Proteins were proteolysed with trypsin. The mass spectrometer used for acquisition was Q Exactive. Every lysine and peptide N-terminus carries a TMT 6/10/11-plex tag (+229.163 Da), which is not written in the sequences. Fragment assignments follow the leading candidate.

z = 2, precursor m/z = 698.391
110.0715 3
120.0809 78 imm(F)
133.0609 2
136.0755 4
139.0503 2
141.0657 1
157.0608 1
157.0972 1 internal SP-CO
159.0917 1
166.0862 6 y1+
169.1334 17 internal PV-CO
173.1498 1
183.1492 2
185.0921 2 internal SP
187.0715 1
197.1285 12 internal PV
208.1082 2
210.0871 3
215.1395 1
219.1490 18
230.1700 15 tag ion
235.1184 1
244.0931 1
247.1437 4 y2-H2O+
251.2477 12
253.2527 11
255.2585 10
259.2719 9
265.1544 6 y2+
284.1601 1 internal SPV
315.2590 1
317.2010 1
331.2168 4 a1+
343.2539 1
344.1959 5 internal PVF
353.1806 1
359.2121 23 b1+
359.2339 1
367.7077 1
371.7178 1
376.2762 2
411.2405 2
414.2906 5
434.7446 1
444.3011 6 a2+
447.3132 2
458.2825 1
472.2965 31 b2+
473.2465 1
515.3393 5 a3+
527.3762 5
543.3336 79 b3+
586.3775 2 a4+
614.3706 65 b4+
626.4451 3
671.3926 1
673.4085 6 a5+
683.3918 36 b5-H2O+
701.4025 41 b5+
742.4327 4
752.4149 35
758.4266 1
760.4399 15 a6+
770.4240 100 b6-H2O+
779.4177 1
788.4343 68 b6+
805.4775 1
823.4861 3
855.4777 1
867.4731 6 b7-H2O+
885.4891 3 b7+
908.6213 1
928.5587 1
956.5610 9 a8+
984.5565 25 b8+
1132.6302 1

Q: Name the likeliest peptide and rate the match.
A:
- ELAASSPVFVF [99%]

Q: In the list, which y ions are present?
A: y1 and y2.

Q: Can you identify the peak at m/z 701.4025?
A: m/z: 701.4025 | Ion: b5+ | Description: the first 5 residues (ELAAS), charge 1+

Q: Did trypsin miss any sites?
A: The peptide contains none.

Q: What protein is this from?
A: Glutaredoxin (KIW84_053388, A0A9D5AG68, Pisum sativum), residues 26 to 36.